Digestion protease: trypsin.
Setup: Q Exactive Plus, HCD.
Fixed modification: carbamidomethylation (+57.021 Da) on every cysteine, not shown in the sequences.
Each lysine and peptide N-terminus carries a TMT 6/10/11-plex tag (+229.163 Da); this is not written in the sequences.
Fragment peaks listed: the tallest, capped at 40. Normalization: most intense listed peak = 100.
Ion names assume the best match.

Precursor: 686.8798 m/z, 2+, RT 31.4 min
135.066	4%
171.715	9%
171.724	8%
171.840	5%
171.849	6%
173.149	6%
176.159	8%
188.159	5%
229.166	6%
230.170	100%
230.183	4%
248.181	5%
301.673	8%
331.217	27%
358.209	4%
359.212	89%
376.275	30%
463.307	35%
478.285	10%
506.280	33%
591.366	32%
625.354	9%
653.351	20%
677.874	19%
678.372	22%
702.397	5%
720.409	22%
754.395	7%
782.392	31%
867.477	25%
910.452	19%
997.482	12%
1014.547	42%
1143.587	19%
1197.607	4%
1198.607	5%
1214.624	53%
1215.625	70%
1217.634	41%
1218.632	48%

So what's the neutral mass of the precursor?
From (m/z − 1.00728) × 2 we get 1371.745 Da.

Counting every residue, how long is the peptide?
Peptide length = 7 residues.

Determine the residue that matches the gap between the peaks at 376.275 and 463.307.
Subtraction gives 87.032, which matches the residue mass of serine (S) (87.032).

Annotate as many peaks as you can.
230.17 is intact tag, 331.22 is a1, 359.21 is b1, 376.28 is y1, 463.31 is y2, 478.29 is a2, 506.28 is b2, 591.37 is y3, 625.35 is a3, 653.35 is b3, 677.87 is p-H2O++, 678.37 is p-NH3++, 702.40 is y4-H2O, 720.41 is y4, 754.40 is a4, 782.39 is b4, 867.48 is y5, 910.45 is b5, 997.48 is b6, 1014.55 is y6

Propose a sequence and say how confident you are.
1. EFFEQSK | 0.99

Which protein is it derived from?
Protein translocase subunit SecE (secE, A0A6P1ZKG9), residues 55 to 61.

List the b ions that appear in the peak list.
b1, b2, b3, b4, b5 and b6.